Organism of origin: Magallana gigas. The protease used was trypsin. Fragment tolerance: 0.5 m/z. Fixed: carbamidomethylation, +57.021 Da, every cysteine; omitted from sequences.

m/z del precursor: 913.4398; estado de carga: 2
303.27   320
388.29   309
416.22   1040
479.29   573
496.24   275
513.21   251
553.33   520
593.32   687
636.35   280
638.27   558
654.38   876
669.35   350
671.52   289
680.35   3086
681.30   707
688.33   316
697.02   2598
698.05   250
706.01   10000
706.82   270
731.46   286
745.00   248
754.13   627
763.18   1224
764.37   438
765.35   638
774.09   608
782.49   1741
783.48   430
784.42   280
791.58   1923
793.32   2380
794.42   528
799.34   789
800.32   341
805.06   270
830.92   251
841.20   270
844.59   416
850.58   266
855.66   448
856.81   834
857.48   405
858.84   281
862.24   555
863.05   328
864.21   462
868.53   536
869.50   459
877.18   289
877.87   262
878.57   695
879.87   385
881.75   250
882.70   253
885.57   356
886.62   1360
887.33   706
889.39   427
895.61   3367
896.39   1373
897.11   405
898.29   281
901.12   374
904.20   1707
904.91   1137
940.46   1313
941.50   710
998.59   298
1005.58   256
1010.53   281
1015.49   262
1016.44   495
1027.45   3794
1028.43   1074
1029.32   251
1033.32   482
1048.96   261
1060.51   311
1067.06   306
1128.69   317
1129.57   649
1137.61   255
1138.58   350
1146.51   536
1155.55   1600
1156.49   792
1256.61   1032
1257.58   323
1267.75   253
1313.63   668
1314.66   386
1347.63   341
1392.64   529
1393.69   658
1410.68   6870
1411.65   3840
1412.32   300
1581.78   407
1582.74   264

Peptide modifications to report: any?
No, nothing to report.

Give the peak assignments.
y14²⁺ 706.01, y14 1410.68, y14+i 1411.65, y10 1027.45, y7 680.35, y14-H2O²⁺ 697.02, y8 793.32, y16²⁺ 791.58, b8-NH3 or y16-H2O²⁺ 782.49, prec-H2O²⁺ 904.20, y11 1155.55, y9 940.46, y15²⁺ 763.18, y10+i 1028.43, b4 416.22, y12 1256.61, b7-NH3 654.38, y17²⁺ 856.81, y11+i 1156.49, b8 799.34, y9+i 941.50, y7+i 681.30, y6 593.32, y13 1313.63, y14-NH3 1393.69, b11-NH3 1129.57, y5 479.29, b11 1146.51, y14-H2O 1392.64, y8+i 794.42, b6-NH3 553.33, b10-NH3 1016.44, y16 1581.78, y13+i 1314.66, y11-NH3 1138.58, b8+i 800.32, b13 1347.63, y12+i 1257.58, a4 388.29, y10-NH3 1010.53, b5-NH3 496.24, y16+i 1582.74, b10-H2O 1015.49, y11-H2O 1137.61, b5 513.21

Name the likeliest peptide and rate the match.
1. LMGNPGTQSFLSNSSGTK - 99%